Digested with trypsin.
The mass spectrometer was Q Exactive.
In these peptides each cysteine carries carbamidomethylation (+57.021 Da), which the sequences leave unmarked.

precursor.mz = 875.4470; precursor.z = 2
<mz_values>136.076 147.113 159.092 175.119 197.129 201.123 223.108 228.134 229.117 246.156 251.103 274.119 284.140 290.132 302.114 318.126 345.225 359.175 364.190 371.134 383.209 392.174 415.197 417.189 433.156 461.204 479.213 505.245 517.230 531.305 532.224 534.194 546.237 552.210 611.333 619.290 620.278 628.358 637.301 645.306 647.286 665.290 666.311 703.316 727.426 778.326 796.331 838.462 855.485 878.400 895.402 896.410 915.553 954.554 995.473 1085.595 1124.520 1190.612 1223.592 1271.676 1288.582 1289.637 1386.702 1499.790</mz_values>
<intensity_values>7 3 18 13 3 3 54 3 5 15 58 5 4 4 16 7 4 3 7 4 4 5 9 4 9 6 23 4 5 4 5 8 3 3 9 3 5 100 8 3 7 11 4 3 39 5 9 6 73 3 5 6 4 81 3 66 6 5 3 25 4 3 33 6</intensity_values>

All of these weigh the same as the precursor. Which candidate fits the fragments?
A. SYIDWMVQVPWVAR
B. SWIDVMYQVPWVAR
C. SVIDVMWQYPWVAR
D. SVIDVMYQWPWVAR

A: SYIDWMVQVPWVAR.

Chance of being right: 0.99
Explained peaks: immonium Y = 136.08, immonium W = 159.09, y1 = 175.12, internal VP = 197.13, internal ID-CO = 201.12, a2 = 223.11, internal VQ = 228.13, internal ID = 229.12, y2 = 246.16, b2 = 251.10, internal DW-CO = 274.12, internal PW = 284.14, internal WM-CO = 290.13, internal DW = 302.11, internal WM = 318.13, y3 = 345.23, internal MVQ = 359.18, b3 = 364.19, internal VPW = 383.21, internal IDW = 415.20, internal WMV = 417.19, internal DWM = 433.16, b4-H2O = 461.20, b4 = 479.21, y4 = 531.31, internal DWMV = 532.22, internal IDWM = 546.24, y5-NH3 = 611.33, y5 = 628.36, a5 = 637.30, b5-H2O = 647.29, b5 = 665.29, y6 = 727.43, b6-H2O = 778.33, b6 = 796.33, y7-NH3 = 838.46, y7 = 855.49, b7 = 895.40, y8 = 954.55, y9 = 1085.60, y10 = 1271.68, y11 = 1386.70, y12 = 1499.79